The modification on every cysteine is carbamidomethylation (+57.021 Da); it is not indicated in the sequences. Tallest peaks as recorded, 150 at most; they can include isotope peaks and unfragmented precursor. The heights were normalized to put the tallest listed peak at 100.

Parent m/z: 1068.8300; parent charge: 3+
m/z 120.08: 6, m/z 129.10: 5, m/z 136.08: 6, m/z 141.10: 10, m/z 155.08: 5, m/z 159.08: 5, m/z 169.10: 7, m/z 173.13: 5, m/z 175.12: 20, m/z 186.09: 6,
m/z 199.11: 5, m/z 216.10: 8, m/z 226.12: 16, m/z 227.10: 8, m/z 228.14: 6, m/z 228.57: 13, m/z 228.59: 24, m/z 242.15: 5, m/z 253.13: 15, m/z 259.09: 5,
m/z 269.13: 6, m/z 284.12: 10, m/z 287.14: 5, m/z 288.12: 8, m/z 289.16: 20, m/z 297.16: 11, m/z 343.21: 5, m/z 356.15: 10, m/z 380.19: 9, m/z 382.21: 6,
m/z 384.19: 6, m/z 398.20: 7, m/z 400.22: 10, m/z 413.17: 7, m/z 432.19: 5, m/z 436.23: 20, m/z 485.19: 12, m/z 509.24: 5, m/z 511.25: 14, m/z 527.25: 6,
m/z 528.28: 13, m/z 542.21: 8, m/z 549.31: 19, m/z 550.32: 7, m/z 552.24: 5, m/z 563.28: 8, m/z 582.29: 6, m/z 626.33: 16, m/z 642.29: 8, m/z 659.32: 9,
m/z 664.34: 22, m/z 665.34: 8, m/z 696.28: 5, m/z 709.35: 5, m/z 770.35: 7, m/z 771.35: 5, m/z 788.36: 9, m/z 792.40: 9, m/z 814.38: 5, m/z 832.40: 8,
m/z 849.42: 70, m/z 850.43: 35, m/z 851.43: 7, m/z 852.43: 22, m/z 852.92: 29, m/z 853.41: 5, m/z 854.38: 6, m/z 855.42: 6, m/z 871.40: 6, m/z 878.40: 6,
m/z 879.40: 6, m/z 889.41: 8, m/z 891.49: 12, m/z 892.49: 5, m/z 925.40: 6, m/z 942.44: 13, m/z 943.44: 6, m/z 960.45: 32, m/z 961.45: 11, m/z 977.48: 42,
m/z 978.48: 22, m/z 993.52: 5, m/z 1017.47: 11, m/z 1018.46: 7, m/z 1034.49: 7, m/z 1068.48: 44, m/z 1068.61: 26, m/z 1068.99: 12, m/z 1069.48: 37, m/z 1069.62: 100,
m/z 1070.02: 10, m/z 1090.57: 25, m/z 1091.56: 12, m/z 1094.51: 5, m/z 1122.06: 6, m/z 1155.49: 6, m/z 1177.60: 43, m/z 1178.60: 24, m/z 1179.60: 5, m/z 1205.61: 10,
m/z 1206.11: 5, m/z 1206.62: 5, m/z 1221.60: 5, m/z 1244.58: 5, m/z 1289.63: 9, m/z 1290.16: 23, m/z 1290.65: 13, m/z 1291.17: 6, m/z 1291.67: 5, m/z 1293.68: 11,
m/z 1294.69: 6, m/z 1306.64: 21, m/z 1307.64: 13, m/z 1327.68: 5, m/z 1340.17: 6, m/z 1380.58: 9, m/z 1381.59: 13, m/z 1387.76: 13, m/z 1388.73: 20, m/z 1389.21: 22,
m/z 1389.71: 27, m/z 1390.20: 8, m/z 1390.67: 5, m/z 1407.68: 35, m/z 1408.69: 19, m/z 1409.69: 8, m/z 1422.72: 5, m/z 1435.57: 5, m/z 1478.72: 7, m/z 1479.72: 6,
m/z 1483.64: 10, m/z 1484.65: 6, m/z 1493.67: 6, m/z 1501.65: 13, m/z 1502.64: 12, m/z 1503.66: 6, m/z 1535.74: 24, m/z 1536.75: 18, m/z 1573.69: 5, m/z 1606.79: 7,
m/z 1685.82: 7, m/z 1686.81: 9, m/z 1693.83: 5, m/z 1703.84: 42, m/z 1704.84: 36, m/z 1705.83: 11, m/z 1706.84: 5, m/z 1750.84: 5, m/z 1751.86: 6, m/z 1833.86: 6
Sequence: QSALQMETAGPEEEPAGATESLQGQDLFNR
Chance of being right: 0.99
Modifications: none
Molecular formula: C133H210N38O52S
Monoisotopic mass: 3203.4677 Da
Matched intensity: 58%
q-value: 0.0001
Taxon: Homo sapiens
Stretches of unproven order: Q1-S2, P11-E14
Peak assignments:
  175.12 y1
  289.16 y2
  436.23 y3
  549.31 y4
  664.34 y5
  792.40 y6
  849.42 y7
  977.48 y8
  1090.57 y9
  1177.60 y10
  1306.64 y11
  1407.68 y12
  1478.72 y13
  1535.74 y14
  1606.79 y15
  1703.84 y16
  852.43 y16²⁺
  1094.51 y20²⁺
  216.10 b2
  287.14 b3
  400.22 b4
  528.28 b5
  659.32 b6
  788.36 b7
  889.41 b8
  960.45 b9
  1017.47 b10
  1501.65 b14
  832.40 y7-NH3
  1390.67 y12-NH3
  1685.82 y16-H2O
  1686.81 y16-NH3
  269.13 b3-H2O
  382.21 b4-H2O
  511.25 b5-NH3
  642.29 b6-NH3
  770.35 b7-H2O
  871.40 b8-H2O
  942.44 b9-H2O
  1483.64 b14-H2O
  141.10 int(PA-CO)
  155.08 int(GP)
  159.08 int(SA)
  169.10 int(PA)
  186.09 int(QG)
  199.11 int(PE-CO)
  226.12 int(AGP)
  227.10 int(PE)
  242.15 int(LQ)
  259.09 int(EE)
  284.12 int(GPE)
  297.16 int(PAGA)
  356.15 int(PEE)
  398.20 int(PAGAT)
  413.17 int(GPEE)
  485.19 int(PEEE)
  527.25 int(PAGATE)
  120.08 immonium F
  550.32 y4+i
  665.34 y5+i
  771.35 b7-H2O+i
  850.43 y7+i
  851.43 y7+2i
  943.44 b9-H2O+i
  961.45 b9+i
  978.48 y8+i
  1018.46 b10+i
  1178.60 y10+i
  1179.60 y10+2i
  1307.64 y11+i
  1408.69 y12+i
  1409.69 y12+2i
  1479.72 y13+i
  1484.65 b14-H2O+i
  1502.64 b14+i
  1536.75 y14+i
  1704.84 y16+i
  1705.83 y16+2i
  1706.84 y16+3i

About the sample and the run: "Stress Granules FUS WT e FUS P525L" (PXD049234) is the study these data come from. The sample was sourced from Homo sapiens. Sample details: material: stress granule immunoprecipitate; genotype: FUS wild type; treatment: anti-GFP pull-down (GFP-G3BP1); stress: sodium arsenite 0.5 mM. Proteolysis was carried out with trypsin. Fragmentation by HCD; spectra measured on Orbitrap Exploris 480.